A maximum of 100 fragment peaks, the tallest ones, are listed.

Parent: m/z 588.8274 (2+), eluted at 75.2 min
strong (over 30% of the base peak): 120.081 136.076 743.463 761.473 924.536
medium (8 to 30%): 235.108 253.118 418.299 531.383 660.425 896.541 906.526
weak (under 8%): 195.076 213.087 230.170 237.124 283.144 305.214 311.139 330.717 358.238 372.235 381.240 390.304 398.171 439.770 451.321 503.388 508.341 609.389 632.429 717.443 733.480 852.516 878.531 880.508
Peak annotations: 253.118 [y2]; 418.299 [b1]; 531.383 [b2]; 660.425 [b3]; 761.473 [b4]; 924.536 [b5]; 235.108 [y2-H2O]; 398.171 [y3-H2O]; 743.463 [b4-H2O]; 906.526 [b5-H2O]; 390.304 [a1]; 503.388 [a2]; 632.429 [a3]; 733.480 [a4]; 896.541 [a5]; 283.144 [internal YF-CO]; 311.139 [internal YF]; 120.081 [imm F]; 136.076 [imm Y]; 305.214 [tag ion]
Proposed peptide: (+304.21)-LIETYFS (fairly confident)
Mods: a TMTpro tag on the N-terminus; Molecular formula: C50[13C]7H86N8[15N]2O16; Error: +0.3 ppm; Share of listed intensity explained: 93%; Bonds covered: 5 of 6; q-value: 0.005; Source protein: Myelin proteolipid protein (Plp1, P60202); Location: 46-52; Protein's organism: Mus musculus; Precursor neutral mass: 1175.640 Da; Cleavage: one end was not made by the enzyme

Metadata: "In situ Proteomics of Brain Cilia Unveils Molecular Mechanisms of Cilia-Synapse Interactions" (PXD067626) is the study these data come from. The sample under study is from Mus musculus. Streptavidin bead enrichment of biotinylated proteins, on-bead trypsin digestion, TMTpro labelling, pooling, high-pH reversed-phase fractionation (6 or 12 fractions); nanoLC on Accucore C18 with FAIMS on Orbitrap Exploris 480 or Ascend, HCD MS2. Recorded for this sample: extract: streptavidin-enriched biotinylated proteins; fraction: fraction 7. Digestion enzyme: trypsin. Peptides were fragmented with HCD.